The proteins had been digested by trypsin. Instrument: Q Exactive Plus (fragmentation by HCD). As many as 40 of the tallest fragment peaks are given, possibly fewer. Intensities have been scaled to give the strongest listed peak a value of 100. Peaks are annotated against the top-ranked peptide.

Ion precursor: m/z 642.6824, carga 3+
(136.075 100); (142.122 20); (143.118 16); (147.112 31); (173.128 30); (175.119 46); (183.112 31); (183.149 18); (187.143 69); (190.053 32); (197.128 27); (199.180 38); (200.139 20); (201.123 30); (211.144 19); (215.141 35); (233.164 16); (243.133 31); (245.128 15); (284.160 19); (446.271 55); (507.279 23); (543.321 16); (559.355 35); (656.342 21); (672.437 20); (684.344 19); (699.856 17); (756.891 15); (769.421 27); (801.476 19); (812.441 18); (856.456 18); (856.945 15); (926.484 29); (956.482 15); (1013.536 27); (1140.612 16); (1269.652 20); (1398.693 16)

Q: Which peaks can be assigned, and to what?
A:
m/z 175.119: y1 +R
m/z 684.344: y5
m/z 812.441: y6 +K
m/z 926.484: y7 +N
m/z 1140.612: y9 +TL
m/z 1269.652: y10 +E
m/z 1398.693: y11 +E
m/z 699.856: y11^2
m/z 856.456: y14^2 +SLL
m/z 215.141: b2 +LT
m/z 197.128: b2-18
m/z 284.160: b3-18
m/z 187.143: a2

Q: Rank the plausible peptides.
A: LTSLLEETLNKFNFTR
ID confidence: confident, 99%

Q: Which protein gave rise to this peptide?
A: Nuclear receptor-binding protein (Nrbp1, Q99J45), residues 507 to 522.

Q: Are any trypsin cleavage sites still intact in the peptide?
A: The missed-cleavage count is 1, with no cut after K11.

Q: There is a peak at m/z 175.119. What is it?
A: m/z 175.119 corresponds to y1, i.e. the last residue (R), charge 1+.

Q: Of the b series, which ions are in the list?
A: b2.